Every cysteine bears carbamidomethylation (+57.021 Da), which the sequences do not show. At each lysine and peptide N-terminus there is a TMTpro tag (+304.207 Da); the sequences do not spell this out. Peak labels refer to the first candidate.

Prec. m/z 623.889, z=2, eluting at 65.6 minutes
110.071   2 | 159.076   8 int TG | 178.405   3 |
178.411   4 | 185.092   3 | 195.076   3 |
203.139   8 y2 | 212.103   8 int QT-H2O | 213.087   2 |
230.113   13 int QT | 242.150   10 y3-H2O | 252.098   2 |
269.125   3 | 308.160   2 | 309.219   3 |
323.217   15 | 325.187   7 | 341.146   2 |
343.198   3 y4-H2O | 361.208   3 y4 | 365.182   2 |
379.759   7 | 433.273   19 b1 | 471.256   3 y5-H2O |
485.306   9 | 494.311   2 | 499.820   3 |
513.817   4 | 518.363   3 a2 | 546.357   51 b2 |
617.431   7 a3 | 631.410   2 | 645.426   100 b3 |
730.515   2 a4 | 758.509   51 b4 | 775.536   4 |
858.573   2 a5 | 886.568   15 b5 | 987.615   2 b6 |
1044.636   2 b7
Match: QLVLQTGAL - almost certain, 99%
Modified residues: only the fixed ones
Elemental formula: C50[13C]7H100N12[15N]2O16
Calculated monoisotopic mass: 1245.7617 Da
Matched intensity: 79%
Cleavages seen: 7 of 8
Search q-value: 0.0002
Specificity: one end was not made by the enzyme
Order not fixed by the main ion series: A8-L9

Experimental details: The sample analysed here came from Homo sapiens. Recorded for this sample: strain: HCT116; material: cell lysate; extract: soluble fraction after 48-58 °C heat gradient; multiplexed treatments: water control, O-acetyl-ADP-ribose, ADP-ribose, nicotinamide, NAD, AMP (1 mM each). The proteins underwent trypsin digestion. Fragmentation by HCD; spectra measured on Orbitrap Fusion Lumos.